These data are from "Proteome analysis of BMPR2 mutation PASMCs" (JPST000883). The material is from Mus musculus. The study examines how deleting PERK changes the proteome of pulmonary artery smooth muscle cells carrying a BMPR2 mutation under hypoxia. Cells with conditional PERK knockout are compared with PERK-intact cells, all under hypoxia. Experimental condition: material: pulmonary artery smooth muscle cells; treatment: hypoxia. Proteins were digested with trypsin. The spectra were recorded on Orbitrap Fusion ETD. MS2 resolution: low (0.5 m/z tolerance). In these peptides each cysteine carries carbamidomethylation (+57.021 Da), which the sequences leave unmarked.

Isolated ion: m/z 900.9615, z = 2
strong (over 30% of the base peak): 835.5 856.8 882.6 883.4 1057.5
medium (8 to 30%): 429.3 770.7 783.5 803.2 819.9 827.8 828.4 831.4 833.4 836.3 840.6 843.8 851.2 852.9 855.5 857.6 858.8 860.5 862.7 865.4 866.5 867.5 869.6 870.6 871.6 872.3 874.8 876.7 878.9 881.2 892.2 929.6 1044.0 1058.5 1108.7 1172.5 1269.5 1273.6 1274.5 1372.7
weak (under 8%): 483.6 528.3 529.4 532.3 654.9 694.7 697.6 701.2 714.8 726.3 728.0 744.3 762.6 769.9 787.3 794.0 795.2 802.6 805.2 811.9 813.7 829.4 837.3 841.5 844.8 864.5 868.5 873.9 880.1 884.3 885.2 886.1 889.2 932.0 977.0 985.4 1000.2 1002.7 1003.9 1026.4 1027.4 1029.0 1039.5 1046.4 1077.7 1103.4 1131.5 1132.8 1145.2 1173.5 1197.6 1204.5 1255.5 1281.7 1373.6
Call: VMVVVTDGESHDGSKLK
Confidence in the match: 90%
Calculated mass: 1799.9087 Da | Intensity explained: 15% | Protein match: Integrin alpha-2 (Itga2, Q62469) | Location: 274-290 | Measured neutral mass: 1799.908 Da
Labelled peaks: 532.3: y5, 1057.5: y10, 1172.5: y11, 1273.6: y12, 1372.7: y13, 429.3: b4, 528.3: b5, 744.3: b7, 1269.5: b12, 1039.5: y10-H2O, 726.3: b7-H2O, 892.2: prec-H2O^2, 1058.5: y10 13C, 1173.5: y11 13C, 1373.6: y13 13C